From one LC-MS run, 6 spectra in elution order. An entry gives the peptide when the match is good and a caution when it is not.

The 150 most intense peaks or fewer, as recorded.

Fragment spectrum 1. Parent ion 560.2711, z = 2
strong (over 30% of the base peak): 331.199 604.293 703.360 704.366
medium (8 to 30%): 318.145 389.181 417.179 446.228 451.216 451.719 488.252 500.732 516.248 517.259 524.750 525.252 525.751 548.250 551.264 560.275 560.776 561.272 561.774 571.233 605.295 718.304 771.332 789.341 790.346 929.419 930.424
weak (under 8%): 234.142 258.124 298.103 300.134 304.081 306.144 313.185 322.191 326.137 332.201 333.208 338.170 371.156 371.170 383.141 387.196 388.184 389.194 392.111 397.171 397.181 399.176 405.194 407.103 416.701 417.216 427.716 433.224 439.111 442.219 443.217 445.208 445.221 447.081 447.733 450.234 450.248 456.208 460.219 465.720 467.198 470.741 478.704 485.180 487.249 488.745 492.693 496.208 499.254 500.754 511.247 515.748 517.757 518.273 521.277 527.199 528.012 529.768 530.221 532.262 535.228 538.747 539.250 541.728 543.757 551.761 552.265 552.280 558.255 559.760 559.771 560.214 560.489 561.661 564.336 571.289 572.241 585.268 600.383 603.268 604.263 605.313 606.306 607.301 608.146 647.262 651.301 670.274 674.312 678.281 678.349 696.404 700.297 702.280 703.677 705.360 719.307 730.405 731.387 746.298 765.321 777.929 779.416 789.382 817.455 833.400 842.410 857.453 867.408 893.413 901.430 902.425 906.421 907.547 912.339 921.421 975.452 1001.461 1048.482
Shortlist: {"AFSE[-18.0106]VSADPSK": "moderate, 70%", "AFS[-18.0106]EVSADPSK": "very weak, 20%"}
Localization is not certain.
Marked peaks for the first candidate:
234.142	y2
331.199	y3
446.228	y4
517.259	y5
604.293	y6
703.360	y7
901.430	y9
451.216	y9^2
1048.482	y10
524.750	y10^2
306.144	b3
417.179	b4
516.248	b5
603.268	b6
674.312	b7
789.341	b8
313.185	y3-H2O
499.254	y5-H2O
442.219	y9-H2O^2
515.748	y10-H2O^2
585.268	b6-H2O
771.332	b8-H2O
389.181	a4
488.252	a5
551.264	p-H2O^2
371.156	internal-SADP
445.208	internal-FSE[-18.0106]V
332.201	y3 13C
451.719	y9^2 13C
525.252	y10^2 13C
525.751	y10^2 13C2
551.761	p-H2O^2 13C
552.265	p-H2O^2 13C2
605.295	y6 13C
704.366	y7 13C
790.346	b8 13C
902.425	y9 13C

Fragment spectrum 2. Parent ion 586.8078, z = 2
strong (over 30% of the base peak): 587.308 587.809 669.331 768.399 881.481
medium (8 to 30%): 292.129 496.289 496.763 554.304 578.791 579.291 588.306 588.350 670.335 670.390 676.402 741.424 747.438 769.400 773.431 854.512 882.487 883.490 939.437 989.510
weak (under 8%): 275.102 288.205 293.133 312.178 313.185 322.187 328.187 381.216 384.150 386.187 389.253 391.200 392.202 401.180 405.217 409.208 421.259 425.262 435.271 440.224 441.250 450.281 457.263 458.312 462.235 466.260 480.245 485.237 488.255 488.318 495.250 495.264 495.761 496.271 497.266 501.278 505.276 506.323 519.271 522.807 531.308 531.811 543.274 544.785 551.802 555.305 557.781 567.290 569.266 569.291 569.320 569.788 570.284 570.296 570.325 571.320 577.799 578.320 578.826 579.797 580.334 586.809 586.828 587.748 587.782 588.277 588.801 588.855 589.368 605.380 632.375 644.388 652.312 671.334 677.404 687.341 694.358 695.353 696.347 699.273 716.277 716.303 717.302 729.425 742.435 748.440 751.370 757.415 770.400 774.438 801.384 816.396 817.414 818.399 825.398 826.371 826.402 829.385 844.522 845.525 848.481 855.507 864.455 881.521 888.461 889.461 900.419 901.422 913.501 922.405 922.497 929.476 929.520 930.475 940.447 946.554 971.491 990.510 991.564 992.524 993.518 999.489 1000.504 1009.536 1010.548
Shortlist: no peptide assigned

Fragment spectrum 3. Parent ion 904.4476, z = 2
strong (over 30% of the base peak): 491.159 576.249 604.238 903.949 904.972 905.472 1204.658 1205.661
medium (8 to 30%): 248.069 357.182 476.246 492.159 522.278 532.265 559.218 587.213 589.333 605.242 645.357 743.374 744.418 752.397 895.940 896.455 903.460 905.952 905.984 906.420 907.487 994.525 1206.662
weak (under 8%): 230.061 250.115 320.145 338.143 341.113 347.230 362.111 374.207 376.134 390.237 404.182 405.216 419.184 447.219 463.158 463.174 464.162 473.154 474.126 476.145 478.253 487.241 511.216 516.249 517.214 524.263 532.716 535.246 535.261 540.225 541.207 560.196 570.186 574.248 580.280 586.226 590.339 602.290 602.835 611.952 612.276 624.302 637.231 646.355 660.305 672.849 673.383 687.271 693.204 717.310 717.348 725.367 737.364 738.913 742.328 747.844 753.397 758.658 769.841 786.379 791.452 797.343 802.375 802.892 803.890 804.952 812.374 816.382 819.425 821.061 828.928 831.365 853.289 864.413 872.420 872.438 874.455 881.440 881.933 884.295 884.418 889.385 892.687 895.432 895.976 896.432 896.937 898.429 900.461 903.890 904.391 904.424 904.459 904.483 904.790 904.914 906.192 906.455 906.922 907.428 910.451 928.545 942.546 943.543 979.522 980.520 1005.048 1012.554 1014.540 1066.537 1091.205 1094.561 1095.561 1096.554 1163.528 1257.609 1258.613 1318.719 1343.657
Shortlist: {"LAMSFYDNLYIAGGSGK via the M+1 peak": "strong, 90%"}
Order not shown by the fragments: L1-F5, N8-L9, G13-K17
Marked peaks:
405.216	y5
476.246	y6
589.333	y7
752.397	y8
979.522	y10
1094.561	y11
1257.609	y12
737.364	y14-H2O^2
802.892	y15-H2O^2
532.265	b5-H2O
895.432	p-NH3^2
903.949	p^2
590.339	y7 13C
753.397	y8 13C
895.940	p-NH3^2 13C
904.459	p^2 13C
980.520	y10 13C
1095.561	y11 13C
1258.613	y12 13C

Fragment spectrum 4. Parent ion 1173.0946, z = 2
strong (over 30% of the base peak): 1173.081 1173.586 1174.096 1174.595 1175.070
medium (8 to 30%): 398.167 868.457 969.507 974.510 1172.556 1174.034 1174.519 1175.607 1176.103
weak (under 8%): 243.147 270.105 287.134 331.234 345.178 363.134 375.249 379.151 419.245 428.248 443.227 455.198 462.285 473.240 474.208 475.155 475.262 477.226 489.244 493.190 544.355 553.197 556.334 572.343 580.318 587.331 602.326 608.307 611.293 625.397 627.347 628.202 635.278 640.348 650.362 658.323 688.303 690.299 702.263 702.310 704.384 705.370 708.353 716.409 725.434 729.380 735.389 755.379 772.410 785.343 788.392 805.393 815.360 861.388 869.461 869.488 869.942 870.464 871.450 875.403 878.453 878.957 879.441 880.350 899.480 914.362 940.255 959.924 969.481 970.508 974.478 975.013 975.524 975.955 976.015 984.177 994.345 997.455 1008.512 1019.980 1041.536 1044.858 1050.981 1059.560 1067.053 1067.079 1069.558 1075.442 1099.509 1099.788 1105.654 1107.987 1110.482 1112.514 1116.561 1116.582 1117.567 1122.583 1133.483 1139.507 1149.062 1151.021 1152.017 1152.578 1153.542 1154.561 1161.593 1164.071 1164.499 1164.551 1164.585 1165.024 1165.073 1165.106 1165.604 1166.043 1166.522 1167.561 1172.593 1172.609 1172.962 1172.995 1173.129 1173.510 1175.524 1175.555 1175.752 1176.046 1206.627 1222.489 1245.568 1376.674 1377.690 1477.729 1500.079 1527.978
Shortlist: {"DPGQPLFLTPYIESGQIDQAR": "weak, 60%"}
Marked peaks:
489.244	y4
602.326	y5
1116.582	y10
1376.674	y12
1477.729	y13
974.510	y17^2
1067.053	y19^2
270.105	b3
398.167	b4
608.307	b6
755.379	b7
868.457	b8
969.507	b9
1164.071	p-H2O^2
1164.585	p-NH3^2
572.343	internal-PLFLT
640.348	internal-PGQPLF
869.461	b8 13C
870.464	b8 13C2
970.508	b9 13C
975.013	y17^2 13C

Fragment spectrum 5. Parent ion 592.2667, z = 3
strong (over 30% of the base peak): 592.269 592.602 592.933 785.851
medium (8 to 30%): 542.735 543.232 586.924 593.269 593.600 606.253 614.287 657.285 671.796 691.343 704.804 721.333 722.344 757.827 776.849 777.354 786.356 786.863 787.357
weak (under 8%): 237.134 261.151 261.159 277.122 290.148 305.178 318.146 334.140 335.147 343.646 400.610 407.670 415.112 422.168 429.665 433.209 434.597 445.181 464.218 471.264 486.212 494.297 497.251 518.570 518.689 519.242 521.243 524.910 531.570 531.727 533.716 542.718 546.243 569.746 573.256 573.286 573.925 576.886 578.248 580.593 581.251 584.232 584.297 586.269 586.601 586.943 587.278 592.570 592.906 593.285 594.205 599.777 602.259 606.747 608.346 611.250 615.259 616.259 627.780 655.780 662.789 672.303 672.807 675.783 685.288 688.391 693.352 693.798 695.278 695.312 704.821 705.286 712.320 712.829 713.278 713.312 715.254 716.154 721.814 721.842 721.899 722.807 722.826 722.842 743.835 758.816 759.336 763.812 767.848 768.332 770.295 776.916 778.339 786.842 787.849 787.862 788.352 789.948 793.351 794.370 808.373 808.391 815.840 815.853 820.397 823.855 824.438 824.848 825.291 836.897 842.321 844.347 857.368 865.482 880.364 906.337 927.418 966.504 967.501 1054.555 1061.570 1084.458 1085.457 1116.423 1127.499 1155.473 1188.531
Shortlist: {"GFEVLEELEAVMENK and a calcium ion in place of two protons (+37.947 Da), position not fixed by the fragments": "strong, 90%"}
Marked peaks:
261.159	y2
521.243	y4
691.343	y6
820.397	y7
615.259	y10^2
671.796	y11^2
721.333	y12^2
785.851	y13^2
573.256	y14^3
334.140	b3
433.209	b4
713.278	b6
842.321	b7
1084.458	b9
1155.473	b10
606.253	y10-H2O^2
606.747	y10-NH3^2
662.789	y11-H2O^2
712.320	y12-H2O^2
776.849	y13-H2O^2
777.354	y13-NH3^2
695.278	b6-H2O
685.288	a6
1127.499	a10
586.269	p-H2O^3
592.269	p^3
586.601	p-H2O^3 13C
592.602	p^3 13C
592.933	p^3 13C2
593.269	p^3 13C3
672.303	y11^2 13C
672.807	y11^2 13C2
712.829	y12-H2O^2 13C
786.356	y13^2 13C
786.863	y13^2 13C2
1085.457	b9 13C

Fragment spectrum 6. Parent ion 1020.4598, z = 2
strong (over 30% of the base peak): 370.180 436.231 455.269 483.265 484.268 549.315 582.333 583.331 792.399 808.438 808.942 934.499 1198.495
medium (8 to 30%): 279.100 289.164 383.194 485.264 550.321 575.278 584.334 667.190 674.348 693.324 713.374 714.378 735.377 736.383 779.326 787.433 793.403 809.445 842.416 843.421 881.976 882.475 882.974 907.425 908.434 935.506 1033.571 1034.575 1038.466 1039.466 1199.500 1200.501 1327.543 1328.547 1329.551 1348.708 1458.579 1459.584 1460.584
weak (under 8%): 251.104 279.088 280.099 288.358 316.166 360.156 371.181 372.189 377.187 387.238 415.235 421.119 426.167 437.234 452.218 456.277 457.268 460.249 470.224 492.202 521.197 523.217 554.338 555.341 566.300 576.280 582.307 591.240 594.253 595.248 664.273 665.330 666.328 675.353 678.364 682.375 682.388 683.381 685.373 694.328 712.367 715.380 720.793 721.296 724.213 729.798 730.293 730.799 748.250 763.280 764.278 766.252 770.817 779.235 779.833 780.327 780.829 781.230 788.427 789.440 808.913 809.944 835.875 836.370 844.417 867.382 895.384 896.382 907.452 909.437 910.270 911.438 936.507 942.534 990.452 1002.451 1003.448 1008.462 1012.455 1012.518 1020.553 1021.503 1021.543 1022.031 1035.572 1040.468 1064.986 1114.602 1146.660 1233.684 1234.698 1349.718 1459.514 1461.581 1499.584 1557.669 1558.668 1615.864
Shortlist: {"C[+39.9949]LLIVMEC[+57.0215]MDGGELFNR": "moderate, 70%"}
Marked peaks:
289.164	y2
436.231	y3
549.315	y4
678.364	y5
735.377	y6
792.399	y7
907.425	y8
1038.466	y9
1198.495	y10
1327.543	y11
664.273	y11^2
1458.579	y12
729.798	y12^2
1557.669	y13
779.326	y13^2
835.875	y14^2
370.180	b3
483.265	b4
582.333	b5
713.374	b6
842.416	b7
1002.451	b8
591.240	y10-NH3^2
720.793	y12-H2O^2
721.296	y12-NH3^2
770.817	y13-NH3^2
455.269	a4
554.338	a5
360.156	internal-VME
421.119	internal-MEC[+57.0215]
371.181	b3 13C
437.234	y3 13C
456.277	a4 13C
484.268	b4 13C
550.321	y4 13C
583.331	b5 13C
584.334	b5 13C2
714.378	b6 13C
715.380	b6 13C2
736.383	y6 13C
779.833	y13^2 13C
793.403	y7 13C
843.421	b7 13C
844.417	b7 13C2
908.434	y8 13C
909.437	y8 13C2
1003.448	b8 13C
1039.466	y9 13C
1040.468	y9 13C2
1199.500	y10 13C
1200.501	y10 13C2
1328.547	y11 13C
1329.551	y11 13C2
1459.584	y12 13C
1460.584	y12 13C2
1461.581	y12 13C3
1558.668	y13 13C

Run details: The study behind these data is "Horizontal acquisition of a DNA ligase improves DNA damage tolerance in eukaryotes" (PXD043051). Source organism: Adineta vaga. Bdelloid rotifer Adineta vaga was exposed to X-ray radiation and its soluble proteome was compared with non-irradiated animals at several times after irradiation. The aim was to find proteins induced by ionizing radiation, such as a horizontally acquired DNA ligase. Digested with trypsin. The experiment used timsTOF Pro as its mass spectrometer.